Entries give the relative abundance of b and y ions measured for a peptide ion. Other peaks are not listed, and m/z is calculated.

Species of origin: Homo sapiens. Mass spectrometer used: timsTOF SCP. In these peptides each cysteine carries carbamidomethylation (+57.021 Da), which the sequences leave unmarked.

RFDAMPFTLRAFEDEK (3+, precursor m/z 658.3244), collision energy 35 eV
[276.155, 62] y2; [391.182, 36] y3; [419.204, 32] b3; [490.241, 42] b4; [520.225, 46] y4; [618.321, 65] b10++; [621.281, 42] b5; [667.293, 19] y5;
[676.846, 48] y11++; [727.374, 10] b12++; [738.330, 21] y6; [777.885, 82] y13++; [791.895, 34] b13++; [835.398, 60] y14++; [849.409, 100] b14++; [865.403, 45] b7;
[913.930, 41] b15++

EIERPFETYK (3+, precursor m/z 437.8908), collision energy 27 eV
[310.176, 19] y2; [386.703, 27] b6++; [392.697, 21] y6++; [411.224, 28] y3; [451.224, 2] b7++; [470.748, 55] y7++; [528.278, 20] b4; [535.269, 100] y8++;
[540.266, 25] y4; [591.811, 20] y9++; [687.335, 22] y5; [772.399, 23] b6; [784.388, 15] y6; [901.441, 19] b7

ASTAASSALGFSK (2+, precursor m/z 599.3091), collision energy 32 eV
[234.145, 100] y2; [331.161, 62] b4; [381.213, 90] y3; [402.198, 80] b5; [438.235, 53] y4; [551.319, 65] y5; [622.356, 56] y6; [647.299, 50] b8;
[709.388, 61] y7; [760.384, 22] b9; [796.420, 63] y8; [867.457, 68] y9; [938.494, 78] y10; [1039.542, 83] y11

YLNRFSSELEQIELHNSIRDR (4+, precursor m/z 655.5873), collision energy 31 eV
[323.685, 70] y5++; [499.241, 68] b8++; [505.778, 63] y8++; [570.299, 100] y9++; [620.304, 48] b10++; [626.841, 62] y10++; [690.871, 80] y11++; [755.392, 76] y12++;
[760.406, 30] y6; [781.399, 50] b6; [811.934, 30] y13++; [997.474, 28] b8; [1110.558, 22] b9

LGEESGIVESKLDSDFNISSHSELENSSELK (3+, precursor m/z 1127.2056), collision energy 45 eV
[516.230, 82] b5; [573.251, 71] b6; [686.336, 38] b7; [785.404, 32] b8; [910.931, 100] b17++; [914.447, 42] b9; [919.473, 39] y8; [1001.479, 62] b10;
[1011.966, 54] y18++; [1129.573, 66] b11; [1190.069, 15] y21++; [1347.641, 44] y24++; [1432.693, 73] y26++

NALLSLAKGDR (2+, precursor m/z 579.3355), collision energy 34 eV
[299.171, 53] b3; [347.167, 19] y3; [412.255, 45] b4; [475.262, 40] y4; [499.287, 21] b5; [546.299, 27] y5; [612.372, 29] b6; [659.383, 33] y6;
[746.416, 100] y7; [859.500, 73] y8; [972.584, 30] y9; [1043.621, 14] y10

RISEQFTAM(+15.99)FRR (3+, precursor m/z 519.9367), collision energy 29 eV
[270.192, 78] b2; [357.224, 73] b3; [431.725, 98] b7++; [478.288, 31] y3; [486.267, 73] b4; [601.293, 92] y9++; [614.326, 69] b5; [644.809, 75] y10++;
[692.346, 100] b11++; [701.351, 85] y11++; [761.394, 34] b6; [862.442, 47] b7; [944.477, 56] y7

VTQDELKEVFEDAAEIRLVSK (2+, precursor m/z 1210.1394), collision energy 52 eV
[444.209, 90] b4; [573.251, 63] b5; [602.398, 100] y5; [715.482, 75] y6; [986.599, 38] y9; [1101.626, 21] y10

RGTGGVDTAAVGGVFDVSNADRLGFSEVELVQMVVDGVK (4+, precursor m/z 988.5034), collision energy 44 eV
[443.723, 52] b10++; [493.257, 51] b11++; [517.298, 68] y5; [521.767, 100] b12++; [550.278, 88] b13++; [616.366, 51] y6; [747.407, 22] y7; [875.466, 45] y8;
[886.438, 53] b10; [974.534, 48] y9; [985.506, 34] b11; [1099.549, 31] b13